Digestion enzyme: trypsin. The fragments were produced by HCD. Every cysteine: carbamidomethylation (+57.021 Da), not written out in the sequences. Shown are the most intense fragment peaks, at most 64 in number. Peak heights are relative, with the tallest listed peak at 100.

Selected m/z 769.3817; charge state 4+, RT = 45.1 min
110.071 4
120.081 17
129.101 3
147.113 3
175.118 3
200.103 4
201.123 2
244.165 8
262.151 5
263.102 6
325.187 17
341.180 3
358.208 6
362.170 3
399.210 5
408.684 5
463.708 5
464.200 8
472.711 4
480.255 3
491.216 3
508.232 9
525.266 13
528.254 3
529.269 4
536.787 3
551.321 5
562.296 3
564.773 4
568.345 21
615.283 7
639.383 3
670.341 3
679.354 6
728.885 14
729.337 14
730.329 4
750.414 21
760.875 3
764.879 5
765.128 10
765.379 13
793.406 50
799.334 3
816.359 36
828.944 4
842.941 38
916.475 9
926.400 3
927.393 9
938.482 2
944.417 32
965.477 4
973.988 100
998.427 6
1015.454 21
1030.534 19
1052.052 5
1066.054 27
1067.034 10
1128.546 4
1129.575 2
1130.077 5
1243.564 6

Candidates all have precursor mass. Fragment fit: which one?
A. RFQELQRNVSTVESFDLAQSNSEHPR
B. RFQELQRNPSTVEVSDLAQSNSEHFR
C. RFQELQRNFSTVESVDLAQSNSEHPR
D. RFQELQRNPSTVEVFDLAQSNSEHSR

D fits best.

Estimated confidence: 99%
Assigned peaks: 175.118 y1 +R; 262.151 y2 +S; 399.210 y3 +H; 528.254 y4 +E; 615.283 y5 +S; 816.359 y7 +SN; 408.684 y7++; 944.417 y8 +Q; 472.711 y8++; 1015.454 y9 +A; 508.232 y9++; 1128.546 y10 +L; 564.773 y10++; 1243.564 y11 +D; 536.787 b8++; 679.354 b11++ +PST; 728.885 b12++ +V; 793.406 b13++ +E; 529.269 b13+++; 842.941 b14++ +V; 562.296 b14+++; 916.475 b15++ +F; 973.988 b16++ +D; 1030.534 b17++ +L; 1066.054 b18++ +A; 1130.077 b19++ +Q; 799.334 y7-NH3; 926.400 y8-H2O; 927.393 y8-NH3; 463.708 y8-H2O++; 464.200 y8-NH3++; 998.427 y9-NH3; 670.341 b11-H2O++; 965.477 b16-NH3++; 764.879 p-H2O++++; 765.128 p-NH3++++; 200.103 AQ internal; 201.123 TV internal; 263.102 FD internal; 362.170 VFD internal; 491.216 EVFD internal; 110.071 imm. H; 120.081 imm. F; 765.379 p-NH3++++ iso1